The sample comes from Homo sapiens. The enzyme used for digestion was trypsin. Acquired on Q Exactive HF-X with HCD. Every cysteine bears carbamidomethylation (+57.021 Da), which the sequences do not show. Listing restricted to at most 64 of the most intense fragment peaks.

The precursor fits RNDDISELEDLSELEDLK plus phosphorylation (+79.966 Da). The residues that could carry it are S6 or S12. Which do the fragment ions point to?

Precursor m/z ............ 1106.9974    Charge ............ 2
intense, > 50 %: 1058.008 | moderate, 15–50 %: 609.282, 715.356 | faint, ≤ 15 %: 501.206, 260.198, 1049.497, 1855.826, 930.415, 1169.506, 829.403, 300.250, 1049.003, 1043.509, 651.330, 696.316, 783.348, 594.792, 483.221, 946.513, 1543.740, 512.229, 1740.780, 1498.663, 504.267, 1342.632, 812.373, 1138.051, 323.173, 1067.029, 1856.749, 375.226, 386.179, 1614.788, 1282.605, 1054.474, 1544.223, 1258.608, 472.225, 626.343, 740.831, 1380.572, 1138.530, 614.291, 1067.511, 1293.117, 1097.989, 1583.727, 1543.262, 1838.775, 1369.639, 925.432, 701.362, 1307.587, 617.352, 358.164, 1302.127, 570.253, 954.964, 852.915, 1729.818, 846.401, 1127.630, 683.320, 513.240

S6 bears the modification, and the peptide is RNDDIS[Phospho]ELEDLSELEDLK. S6 fits y8 at 946.513 and b11 at 1380.572; the alternative, S12, fails to.

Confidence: 0.99
Marked peaks:
m/z 260.198: y2
m/z 358.164: internal-LED
m/z 375.226: y3
m/z 386.179: b3
m/z 501.206: b4
m/z 504.267: y4
m/z 614.291: b5
m/z 617.352: y5
m/z 925.432: b8-H3PO4
m/z 946.513: y8
m/z 1054.474: b9-H3PO4
m/z 1058.008: precursor-H3PO4^2
m/z 1097.989: precursor-H2O^2
m/z 1169.506: b10-H3PO4
m/z 1282.605: b11-H3PO4
m/z 1369.639: b12-H3PO4
m/z 1380.572: b11
m/z 1498.663: b13-H3PO4
m/z 1838.775: b15
m/z 1855.826: b16-H3PO4